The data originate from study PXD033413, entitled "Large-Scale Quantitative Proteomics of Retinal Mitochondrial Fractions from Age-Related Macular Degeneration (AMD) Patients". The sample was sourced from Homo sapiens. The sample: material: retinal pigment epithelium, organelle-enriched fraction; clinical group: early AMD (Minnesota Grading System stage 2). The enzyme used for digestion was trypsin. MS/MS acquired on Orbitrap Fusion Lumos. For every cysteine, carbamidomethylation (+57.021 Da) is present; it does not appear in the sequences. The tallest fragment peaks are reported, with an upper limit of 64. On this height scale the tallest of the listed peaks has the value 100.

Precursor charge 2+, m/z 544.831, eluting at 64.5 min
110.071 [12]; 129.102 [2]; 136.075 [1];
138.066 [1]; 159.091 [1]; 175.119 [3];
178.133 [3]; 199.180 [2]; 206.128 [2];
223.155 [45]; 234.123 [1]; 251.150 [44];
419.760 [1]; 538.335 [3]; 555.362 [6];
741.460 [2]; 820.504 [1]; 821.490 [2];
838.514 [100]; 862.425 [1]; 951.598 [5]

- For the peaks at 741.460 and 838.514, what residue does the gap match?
  The gap comes to 97.054. The residue that fits is proline (P), residue mass 97.053.

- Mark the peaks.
  175.119  y1 +R
555.362  y5
741.460  y7 +SV
838.514  y8 +P
419.760  y8++
951.598  y9 +L
251.150  b2 +HL
538.335  y5-NH3
820.504  y8-H2O
821.490  y8-NH3
223.155  a2
110.071  imm(H)

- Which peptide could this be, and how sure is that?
  HLPSVPGLLR (confidence 0.99)

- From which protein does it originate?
  Amine oxidase [flavin-containing] B (MAOB, P27338), residues 485 to 494.

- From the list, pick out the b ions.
  b2.